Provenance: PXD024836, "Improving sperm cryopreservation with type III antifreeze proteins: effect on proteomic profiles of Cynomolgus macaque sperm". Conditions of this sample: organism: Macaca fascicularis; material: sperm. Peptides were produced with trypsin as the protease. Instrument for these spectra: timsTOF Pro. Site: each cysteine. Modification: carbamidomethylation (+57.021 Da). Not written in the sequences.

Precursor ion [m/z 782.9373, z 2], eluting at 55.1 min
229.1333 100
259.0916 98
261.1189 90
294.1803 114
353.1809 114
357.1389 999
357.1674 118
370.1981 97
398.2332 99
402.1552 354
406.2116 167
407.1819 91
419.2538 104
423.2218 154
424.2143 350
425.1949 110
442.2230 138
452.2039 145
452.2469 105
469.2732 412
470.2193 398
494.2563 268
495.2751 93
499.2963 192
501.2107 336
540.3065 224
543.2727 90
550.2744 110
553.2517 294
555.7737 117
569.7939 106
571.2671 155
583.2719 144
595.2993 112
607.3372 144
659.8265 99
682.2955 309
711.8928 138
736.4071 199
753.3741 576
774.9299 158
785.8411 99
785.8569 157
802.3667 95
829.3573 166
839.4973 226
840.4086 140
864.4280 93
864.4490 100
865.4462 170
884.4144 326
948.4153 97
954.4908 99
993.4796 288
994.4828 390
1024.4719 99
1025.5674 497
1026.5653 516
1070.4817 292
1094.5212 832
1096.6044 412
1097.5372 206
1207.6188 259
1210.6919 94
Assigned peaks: 499.30: y4, 839.50: y7 +NIL, 1025.57: y9 +GE, 1096.60: y10 +A, 711.89: y13++ +VNL, 469.27: b5, 540.31: b6 +A, 840.41: b9 +GEN, 452.25: b5-NH3, 1026.57: y9 isotope
Proposed peptides:
#1 AAVNLAGENILNPLR: more likely than not